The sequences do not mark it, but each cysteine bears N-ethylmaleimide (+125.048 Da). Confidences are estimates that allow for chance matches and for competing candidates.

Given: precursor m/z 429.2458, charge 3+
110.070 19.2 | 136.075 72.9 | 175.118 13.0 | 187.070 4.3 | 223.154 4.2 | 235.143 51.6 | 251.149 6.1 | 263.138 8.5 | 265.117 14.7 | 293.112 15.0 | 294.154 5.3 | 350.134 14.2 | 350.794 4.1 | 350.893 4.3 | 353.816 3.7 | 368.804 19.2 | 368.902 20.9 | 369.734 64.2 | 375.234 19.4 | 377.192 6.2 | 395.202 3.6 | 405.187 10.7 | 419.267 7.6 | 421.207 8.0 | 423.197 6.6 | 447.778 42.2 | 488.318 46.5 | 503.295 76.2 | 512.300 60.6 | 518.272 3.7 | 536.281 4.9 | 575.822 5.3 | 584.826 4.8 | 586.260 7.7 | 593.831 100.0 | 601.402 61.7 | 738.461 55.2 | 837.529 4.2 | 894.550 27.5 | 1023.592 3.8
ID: VYEGVHLLSIR
Probability correct: 99%
Modified residues: none | Precursor error: -2.7 ppm | Intensity explained: 89% | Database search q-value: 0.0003 | Measured neutral mass: 1284.716 Da | Stretches of unproven order: S9-I10
Peaks accounted for:
| m/z | ion |
|---|---|
| 593.831 | y10++ |
| 503.295 | y9-H2O++ |
| 136.075 | immonium Y |
| 369.734 | y6++ |
| 601.402 | y5+ |
| 512.300 | y9++ |
| 738.461 | y6+ |
| 235.143 | a2+ |
| 488.318 | y4+ |
| 447.778 | y8++ |
| 894.550 | y8+ |
| 375.234 | y3+ |
| 110.070 | immonium H |
| 293.112 | int(YE) |
| 265.117 | int(YE-CO) |
| 350.134 | int(YEG) |
| 175.118 | y1+ |
| 263.138 | b2+ |
| 419.267 | y7++ |
| 423.197 | int(EGVH) |
| 251.149 | int(HL) |
| 294.154 | int(GVH) |
| 584.826 | y10-H2O++ |
| 187.070 | int(EG) |
| 223.154 | int(HL-CO) |
| 837.529 | y7+ |
| 1023.592 | y9+ |

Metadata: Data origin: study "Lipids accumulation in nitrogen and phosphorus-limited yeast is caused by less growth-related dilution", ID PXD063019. The study covers Yarrowia lipolytica and Rhodotorula toruloides. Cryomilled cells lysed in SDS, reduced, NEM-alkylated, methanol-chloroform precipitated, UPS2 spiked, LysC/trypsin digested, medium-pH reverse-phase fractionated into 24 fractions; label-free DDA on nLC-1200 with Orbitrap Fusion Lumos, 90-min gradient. Conditions of this sample: strain: IFO0880; material: cells; method: label-free data-dependent acquisition, Orbitrap Fusion Lumos. Digestion enzyme: trypsin. Note that fragmentation was by HCD.